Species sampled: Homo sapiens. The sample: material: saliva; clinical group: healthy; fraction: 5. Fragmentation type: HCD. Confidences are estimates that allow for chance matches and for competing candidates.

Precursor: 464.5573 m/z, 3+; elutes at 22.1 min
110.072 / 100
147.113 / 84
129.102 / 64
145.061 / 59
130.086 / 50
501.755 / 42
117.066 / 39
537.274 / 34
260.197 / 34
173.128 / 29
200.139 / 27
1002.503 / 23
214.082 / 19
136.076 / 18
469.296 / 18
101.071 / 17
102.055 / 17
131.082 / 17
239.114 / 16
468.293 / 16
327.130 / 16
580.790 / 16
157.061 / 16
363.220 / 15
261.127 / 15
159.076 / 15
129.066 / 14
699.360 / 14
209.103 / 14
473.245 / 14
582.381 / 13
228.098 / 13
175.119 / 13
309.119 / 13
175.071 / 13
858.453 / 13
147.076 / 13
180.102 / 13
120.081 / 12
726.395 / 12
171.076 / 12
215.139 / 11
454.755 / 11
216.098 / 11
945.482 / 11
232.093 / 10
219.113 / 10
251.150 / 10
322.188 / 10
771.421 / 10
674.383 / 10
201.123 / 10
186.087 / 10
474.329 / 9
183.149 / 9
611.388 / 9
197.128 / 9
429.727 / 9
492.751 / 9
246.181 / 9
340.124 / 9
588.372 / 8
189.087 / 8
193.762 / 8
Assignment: SGSSAGSSC[+57.0215]HTILK
Confidence: 0.99
Modified residues: carbamidomethylation on C9
Theoretical neutral mass: 1390.6511 Da
Mass error: -0.7 ppm
Cleavages seen: 11 of 13
Species: Homo sapiens
Observed mass: 1390.650 Da
Order not fixed by the main ion series: S1-G2, T11-I12
Fragment matches: 101.071 -> int AG-CO | 110.072 -> Imm-H | 117.066 -> a2 | 129.066 -> int AG | 129.102 -> y1-H2O | 130.086 -> y1-NH3 | 131.082 -> int SA-CO | 145.061 -> b2 | 147.076 -> int SS-CO | 147.113 -> y1 | 157.061 -> int SS-H2O | 159.076 -> int SA | 175.071 -> int SS | 197.128 -> int TI-H2O | 214.082 -> b3-H2O | 215.139 -> int TI | 216.098 -> int SAG | 232.093 -> b3 | 239.114 -> int HT | 260.197 -> y2 | 429.727 -> y7²⁺ | 473.245 -> y8²⁺ | 474.329 -> y4 | 492.751 -> y9-H2O²⁺ | 501.755 -> y9²⁺ | 537.274 -> y10²⁺ | 580.790 -> y11²⁺ | 611.388 -> y5 | 771.421 -> y6 | 858.453 -> y7 | 945.482 -> y8 | 1002.503 -> y9